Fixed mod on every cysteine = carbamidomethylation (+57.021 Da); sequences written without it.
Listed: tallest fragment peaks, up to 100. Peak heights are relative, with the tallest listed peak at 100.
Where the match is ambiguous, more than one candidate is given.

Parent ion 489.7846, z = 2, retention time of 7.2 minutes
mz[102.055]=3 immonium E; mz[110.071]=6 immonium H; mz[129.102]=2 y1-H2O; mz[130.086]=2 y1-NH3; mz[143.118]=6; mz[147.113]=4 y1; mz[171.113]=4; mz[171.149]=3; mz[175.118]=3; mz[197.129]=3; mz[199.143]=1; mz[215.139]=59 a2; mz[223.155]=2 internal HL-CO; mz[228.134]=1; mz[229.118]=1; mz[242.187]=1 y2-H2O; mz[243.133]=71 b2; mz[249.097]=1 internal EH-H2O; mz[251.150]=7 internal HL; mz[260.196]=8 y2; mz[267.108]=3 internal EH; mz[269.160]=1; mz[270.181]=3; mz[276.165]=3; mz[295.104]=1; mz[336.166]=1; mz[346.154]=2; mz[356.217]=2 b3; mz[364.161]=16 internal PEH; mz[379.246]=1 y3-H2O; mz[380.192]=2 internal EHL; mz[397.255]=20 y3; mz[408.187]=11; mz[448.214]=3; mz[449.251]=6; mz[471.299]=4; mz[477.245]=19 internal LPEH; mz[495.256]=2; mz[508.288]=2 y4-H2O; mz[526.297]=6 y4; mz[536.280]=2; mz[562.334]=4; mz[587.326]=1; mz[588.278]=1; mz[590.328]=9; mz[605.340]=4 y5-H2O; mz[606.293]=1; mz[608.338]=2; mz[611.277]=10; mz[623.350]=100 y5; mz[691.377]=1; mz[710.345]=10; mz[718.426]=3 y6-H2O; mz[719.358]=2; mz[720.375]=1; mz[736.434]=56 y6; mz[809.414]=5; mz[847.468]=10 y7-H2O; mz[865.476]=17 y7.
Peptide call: LELPEHLK
Chance of being right: 0.99
Could also be: none
Elemental formula: C45H75N11O13 | Monoisotopic mass: 977.5546 Da | Mass error: +0.1 ppm | Matched intensity: 80% | Cleavages seen: 7 of 7 | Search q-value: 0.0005 | Measured neutral mass: 977.555 Da | Stretches of unproven order: none

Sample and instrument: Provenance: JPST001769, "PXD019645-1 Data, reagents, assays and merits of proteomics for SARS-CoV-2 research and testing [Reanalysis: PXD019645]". Peptides were produced with trypsin as the protease. Mass spectrometer: Orbitrap Fusion Lumos.